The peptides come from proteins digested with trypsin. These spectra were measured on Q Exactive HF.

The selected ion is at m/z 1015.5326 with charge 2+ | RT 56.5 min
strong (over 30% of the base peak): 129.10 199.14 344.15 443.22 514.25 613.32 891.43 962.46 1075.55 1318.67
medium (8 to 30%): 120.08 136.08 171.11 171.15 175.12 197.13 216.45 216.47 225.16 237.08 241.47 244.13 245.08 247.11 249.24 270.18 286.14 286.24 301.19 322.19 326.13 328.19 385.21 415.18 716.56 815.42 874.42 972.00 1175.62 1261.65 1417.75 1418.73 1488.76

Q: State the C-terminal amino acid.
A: Arginine [R].

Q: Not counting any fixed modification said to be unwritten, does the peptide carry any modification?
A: No reportable modification.

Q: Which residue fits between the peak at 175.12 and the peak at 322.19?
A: A residue mass of 147.07, that of phenylalanine (F), matches the observed gap of 147.07.

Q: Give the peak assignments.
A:
120.08: imm F
171.11: VA internal
171.15: a2
175.12: y1
199.14: b2
244.13: VGS internal
245.08: ED internal
270.18: VAV internal
286.14: DVA internal
322.19: y2
326.13: VED-H2O internal
328.19: b3
344.15: VED internal
385.21: DVAV internal
415.18: EDVA internal
443.22: b4
613.32: b6
874.42: y9-NH3
891.43: y9
962.46: y10
1075.55: y11
1261.65: y13
1318.67: y14
1417.75: y15
1488.76: y16

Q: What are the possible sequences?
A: VVEDVAVGSVLAPGGGATEFR 0.99

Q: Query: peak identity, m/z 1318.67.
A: The ion observed at m/z 1318.67 is y14. It represents the last 14 residues (GSVLAPGGGATEFR), charge 1+.